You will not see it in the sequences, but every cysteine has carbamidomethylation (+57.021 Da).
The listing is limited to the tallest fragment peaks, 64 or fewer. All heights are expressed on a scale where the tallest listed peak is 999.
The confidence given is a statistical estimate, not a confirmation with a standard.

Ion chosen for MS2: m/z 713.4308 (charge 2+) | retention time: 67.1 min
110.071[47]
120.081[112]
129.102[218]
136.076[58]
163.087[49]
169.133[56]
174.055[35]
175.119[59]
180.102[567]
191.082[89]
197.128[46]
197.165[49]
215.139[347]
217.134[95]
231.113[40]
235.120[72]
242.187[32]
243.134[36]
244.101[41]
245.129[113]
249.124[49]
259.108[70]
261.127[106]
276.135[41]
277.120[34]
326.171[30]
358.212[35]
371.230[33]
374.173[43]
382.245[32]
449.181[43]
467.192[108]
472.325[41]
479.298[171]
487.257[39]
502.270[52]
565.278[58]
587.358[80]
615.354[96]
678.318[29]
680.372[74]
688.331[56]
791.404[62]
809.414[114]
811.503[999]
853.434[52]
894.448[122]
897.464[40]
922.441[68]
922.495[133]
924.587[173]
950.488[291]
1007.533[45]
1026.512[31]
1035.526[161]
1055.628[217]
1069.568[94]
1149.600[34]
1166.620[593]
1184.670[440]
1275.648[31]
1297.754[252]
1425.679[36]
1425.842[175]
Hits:
- KLEMIPLEVVVR	99%
Modifications: none; Formula: C65H116N16O17S; Precursor mass error: +3.2 ppm; Explained intensity: 36%; Bond coverage: 7 of 11; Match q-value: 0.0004
Explained peaks: y1 = 175.119, y4 = 472.325, y7 = 811.503, y8 = 924.587, y9 = 1055.628, y10 = 1184.670, y11 = 1297.754, b2 = 242.187, b3 = 371.230, b4 = 502.270, b5 = 615.354, a5 = 587.358, parent = 1425.842, internal LEM = 374.173, internal LEMI = 487.257

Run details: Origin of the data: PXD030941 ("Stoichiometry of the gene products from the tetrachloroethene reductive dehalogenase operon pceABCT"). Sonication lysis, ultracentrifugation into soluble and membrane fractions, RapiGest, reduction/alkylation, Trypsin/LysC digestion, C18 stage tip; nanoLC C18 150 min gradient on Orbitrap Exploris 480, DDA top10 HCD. The enzyme used for digestion was trypsin. MS used: Orbitrap Exploris 480.